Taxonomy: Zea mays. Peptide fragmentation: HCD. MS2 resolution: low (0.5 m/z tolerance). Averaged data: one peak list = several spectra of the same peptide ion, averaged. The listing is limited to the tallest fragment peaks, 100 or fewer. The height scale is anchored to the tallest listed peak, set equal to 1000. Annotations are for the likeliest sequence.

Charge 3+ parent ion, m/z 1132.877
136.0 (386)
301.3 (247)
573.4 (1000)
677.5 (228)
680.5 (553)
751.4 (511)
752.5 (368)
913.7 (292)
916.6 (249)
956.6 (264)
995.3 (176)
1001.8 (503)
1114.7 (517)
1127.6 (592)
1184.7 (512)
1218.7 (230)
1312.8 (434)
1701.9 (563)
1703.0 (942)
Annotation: y5 573.4; y11 1184.7; y12 1312.8; y15 1701.9; y18++ 1001.8; b6 680.5; b7 751.4; Imm-Y 136.0
Call: HNDELAALETWDN[Deamidated]GKPYEQAAQIEVPMVAR (55%)